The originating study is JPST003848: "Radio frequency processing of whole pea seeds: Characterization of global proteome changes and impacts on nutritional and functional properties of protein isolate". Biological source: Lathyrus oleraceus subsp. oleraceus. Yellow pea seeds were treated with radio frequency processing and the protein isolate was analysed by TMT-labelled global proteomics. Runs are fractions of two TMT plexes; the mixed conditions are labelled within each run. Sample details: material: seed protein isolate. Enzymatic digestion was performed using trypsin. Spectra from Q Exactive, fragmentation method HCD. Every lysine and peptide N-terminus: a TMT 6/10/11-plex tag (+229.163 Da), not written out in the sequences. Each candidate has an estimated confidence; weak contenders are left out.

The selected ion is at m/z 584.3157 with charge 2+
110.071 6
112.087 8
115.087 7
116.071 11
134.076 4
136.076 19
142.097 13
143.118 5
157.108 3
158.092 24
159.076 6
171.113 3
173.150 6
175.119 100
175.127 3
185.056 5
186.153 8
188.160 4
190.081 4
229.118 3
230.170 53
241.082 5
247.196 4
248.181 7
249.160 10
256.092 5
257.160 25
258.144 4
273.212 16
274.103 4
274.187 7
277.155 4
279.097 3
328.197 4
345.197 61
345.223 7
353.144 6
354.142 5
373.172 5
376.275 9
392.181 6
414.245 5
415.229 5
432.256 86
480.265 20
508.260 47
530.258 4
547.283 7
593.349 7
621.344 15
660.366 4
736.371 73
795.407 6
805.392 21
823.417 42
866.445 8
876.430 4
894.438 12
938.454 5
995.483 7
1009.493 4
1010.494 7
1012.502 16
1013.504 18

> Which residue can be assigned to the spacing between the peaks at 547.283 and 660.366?
The gap comes to 113.083. The residue that fits is leucine or isoleucine (L/I), residue mass 113.084.

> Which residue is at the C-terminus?
R = arginine.

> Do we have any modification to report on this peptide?
No, none to report.

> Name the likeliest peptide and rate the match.
1. DYIDSAVR: almost certain

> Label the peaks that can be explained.
175.12 (y1), 274.19 (y2), 345.22 (y3), 432.26 (y4), 547.28 (y5), 660.37 (y6), 345.20 (b1), 508.26 (b2), 621.34 (b3), 736.37 (b4), 894.44 (b6), 157.11 (y1-18), 158.09 (y1-17), 257.16 (y2-17), 328.20 (y3-17), 414.25 (y4-18), 415.23 (y4-17), 530.26 (y5-17), 805.39 (b5-18), 876.43 (b6-18), 480.27 (a2), 593.35 (a3), 866.45 (a6), 143.12 (int. AV-28), 159.08 (int. SA), 171.11 (int. AV), 229.12 (int. ID), 249.16 (int. YI-28), 256.09 (int. DSA-18), 258.14 (int. SAV), 274.10 (int. DSA), 277.16 (int. YI), 373.17 (int. DSAV), 392.18 (int. YID), 112.09 (imm R-17), 136.08 (imm Y), 230.17 (cleaved tag)

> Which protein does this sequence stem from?
40S ribosomal protein S3-3 (KIW84_063434, A0A9D4WB80, Pisum sativum), residues 166 to 173 (other genes whose proteins hold it: 3).